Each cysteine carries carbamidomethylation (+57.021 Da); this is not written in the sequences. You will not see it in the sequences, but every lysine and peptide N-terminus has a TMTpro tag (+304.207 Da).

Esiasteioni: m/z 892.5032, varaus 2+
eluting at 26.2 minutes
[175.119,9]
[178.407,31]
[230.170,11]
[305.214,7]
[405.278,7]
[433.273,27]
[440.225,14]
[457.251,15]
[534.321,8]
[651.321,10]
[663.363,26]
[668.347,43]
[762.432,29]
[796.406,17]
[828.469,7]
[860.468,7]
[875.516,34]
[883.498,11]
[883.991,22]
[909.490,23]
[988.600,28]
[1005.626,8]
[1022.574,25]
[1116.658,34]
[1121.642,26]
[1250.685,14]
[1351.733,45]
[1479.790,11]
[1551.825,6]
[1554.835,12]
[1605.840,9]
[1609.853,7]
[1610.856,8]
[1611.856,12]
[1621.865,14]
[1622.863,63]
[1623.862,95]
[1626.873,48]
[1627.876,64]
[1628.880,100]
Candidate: QTEVLLQPNPNAR
Chance of being right: 0.99
Modifications: only the fixed ones
Molecular formula: C71[13C]7H131N21[15N]2O24
Mass error: +0.3 ppm
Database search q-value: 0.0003
Protein's organism: Homo sapiens
Peak labels: 175.119 (y1); 305.214 (intact tag); 405.278 (a1); 433.273 (b1); 440.225 (y4-NH3); 457.251 (y4); 534.321 (b2); 651.321 (y6-NH3); 663.363 (b3); 668.347 (y6); 762.432 (b4); 796.406 (y7); 875.516 (b5); 883.498 (parent-H2O++); 883.991 (parent-NH3++); 909.490 (y8); 988.600 (b6); 1022.574 (y9); 1116.658 (b7); 1121.642 (y10); 1250.685 (y11); 1351.733 (y12)

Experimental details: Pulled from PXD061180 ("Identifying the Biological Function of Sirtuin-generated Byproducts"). The sample material stems from Homo sapiens. Sample conditions: strain: HCT116; material: cell lysate; extract: soluble fraction after 48-58 °C heat gradient; multiplexed treatments: water control, O-acetyl-ADP-ribose, ADP-ribose, nicotinamide, NAD, AMP (1 mM each). Peptides were generated by digestion with trypsin. Instrument = Orbitrap Fusion Lumos; fragmentation = HCD.